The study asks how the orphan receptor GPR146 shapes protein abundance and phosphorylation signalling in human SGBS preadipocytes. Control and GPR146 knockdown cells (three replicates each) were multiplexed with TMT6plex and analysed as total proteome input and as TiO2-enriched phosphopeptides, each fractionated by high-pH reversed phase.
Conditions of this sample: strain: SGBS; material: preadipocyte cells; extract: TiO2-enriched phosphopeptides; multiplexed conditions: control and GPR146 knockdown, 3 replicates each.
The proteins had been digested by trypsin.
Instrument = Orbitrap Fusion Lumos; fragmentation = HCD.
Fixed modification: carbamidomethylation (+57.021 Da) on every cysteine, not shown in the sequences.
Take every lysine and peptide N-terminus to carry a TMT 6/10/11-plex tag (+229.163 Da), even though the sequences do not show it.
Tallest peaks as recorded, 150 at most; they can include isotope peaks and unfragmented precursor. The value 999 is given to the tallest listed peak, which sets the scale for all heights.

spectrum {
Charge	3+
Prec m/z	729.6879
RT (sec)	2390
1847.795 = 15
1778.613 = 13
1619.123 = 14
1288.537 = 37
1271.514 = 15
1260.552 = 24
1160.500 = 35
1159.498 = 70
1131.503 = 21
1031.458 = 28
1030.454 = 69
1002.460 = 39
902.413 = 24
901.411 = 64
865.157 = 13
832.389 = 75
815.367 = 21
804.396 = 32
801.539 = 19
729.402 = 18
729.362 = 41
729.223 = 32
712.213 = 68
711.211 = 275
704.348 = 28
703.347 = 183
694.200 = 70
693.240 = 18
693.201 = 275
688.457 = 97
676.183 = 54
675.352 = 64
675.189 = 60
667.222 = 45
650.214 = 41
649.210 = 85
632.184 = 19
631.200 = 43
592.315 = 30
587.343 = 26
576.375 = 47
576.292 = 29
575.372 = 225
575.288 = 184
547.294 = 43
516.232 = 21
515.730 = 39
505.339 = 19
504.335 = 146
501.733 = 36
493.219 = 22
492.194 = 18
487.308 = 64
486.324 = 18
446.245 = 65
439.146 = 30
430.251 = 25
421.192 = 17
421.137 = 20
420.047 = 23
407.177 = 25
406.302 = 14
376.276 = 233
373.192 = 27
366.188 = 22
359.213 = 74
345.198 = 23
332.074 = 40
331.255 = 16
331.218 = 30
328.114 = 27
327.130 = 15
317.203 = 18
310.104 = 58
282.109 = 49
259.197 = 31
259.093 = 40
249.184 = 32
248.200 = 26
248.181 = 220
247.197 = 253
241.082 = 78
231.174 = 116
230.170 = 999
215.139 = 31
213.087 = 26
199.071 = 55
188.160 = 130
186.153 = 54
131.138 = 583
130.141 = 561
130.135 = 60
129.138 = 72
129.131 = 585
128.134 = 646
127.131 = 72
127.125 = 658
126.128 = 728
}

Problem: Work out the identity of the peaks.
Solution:
m/z 376.276: y1 +K
m/z 504.335: y2 +Q
m/z 575.372: y3 +A
m/z 688.457: y4 +L
m/z 801.539: y5 +I
m/z 359.213: b1 +E
m/z 446.245: b2 +S
m/z 575.288: b3 +E
m/z 703.347: b4 +Q
m/z 832.389: b5 +E
m/z 486.324: y2-18
m/z 487.308: y2-17
m/z 815.367: b5-17
m/z 901.411: b6-98
m/z 1030.454: b7-98
m/z 1159.498: b8-98
m/z 1288.537: b9-98
m/z 331.218: a1
m/z 547.294: a3
m/z 675.352: a4
m/z 804.396: a5
m/z 230.170: intact tag
m/z 126.128: reporter
m/z 127.125: reporter
m/z 127.131: reporter
m/z 128.134: reporter
m/z 129.131: reporter
m/z 129.138: reporter
m/z 130.135: reporter
m/z 130.141: reporter
m/z 131.138: reporter
m/z 231.174: intact tag isotope
m/z 505.339: y2 isotope
m/z 576.292: b3 isotope
m/z 576.375: y3 isotope
m/z 704.348: b4 isotope
m/z 902.413: b6-98 isotope
m/z 1031.458: b7-98 isotope
m/z 1160.500: b8-98 isotope

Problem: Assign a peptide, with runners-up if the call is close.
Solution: ESEQES(+79.97)EEEILAQK (0.99)

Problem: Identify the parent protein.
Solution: HIRA-interacting protein 3 (HIRIP3, Q9BW71), residues 222 to 235.

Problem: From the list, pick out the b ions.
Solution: b1, b2, b3, b4 and b5.